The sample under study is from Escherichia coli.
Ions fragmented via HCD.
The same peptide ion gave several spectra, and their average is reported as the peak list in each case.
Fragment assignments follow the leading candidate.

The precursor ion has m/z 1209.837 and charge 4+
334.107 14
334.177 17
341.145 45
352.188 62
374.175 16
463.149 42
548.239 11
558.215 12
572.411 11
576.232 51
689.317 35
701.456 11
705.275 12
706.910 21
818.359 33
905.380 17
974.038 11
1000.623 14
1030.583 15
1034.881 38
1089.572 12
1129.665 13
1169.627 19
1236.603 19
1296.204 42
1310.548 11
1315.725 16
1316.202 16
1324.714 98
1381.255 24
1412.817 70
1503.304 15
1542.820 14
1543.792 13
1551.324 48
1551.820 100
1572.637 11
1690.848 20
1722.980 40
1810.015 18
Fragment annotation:
572.411 → y5+
701.456 → y6+ +E
1000.623 → y8+ +WI
1129.665 → y9+ +E
1412.817 → y12+ +PSV
706.910 → y12++
1722.980 → y15+ +PNV
1810.015 → y16+ +S
974.038 → y17++ +H
1030.583 → y18++ +I
1169.627 → y20++ +YD
1296.204 → y23++ +PGV
1324.714 → y24++ +G
1381.255 → y25++ +I
1551.324 → y28++ +PNE
334.107 → b3+ +SDM
463.149 → b4+ +E
576.232 → b5+ +L
689.317 → b6+ +L
818.359 → b7+ +E
1310.548 → b11+
1572.637 → b13+ +FD
1316.202 → y24-NH3++
1542.820 → y28-NH3++
548.239 → a5+
341.145 → internal-PNE
374.175 → internal-MEL
1551.820 → y28++ 13C
Best match: SDMELLESFEEFDYPNEIGPGVYDIHSPNVPSVEWIEALLKK (0.99)
Modifications: none
Formula: C221H327N49O71S
Protein: 5-methyltetrahydropteroyltriglutamate--homocysteine methyltransferase (metE, P25665)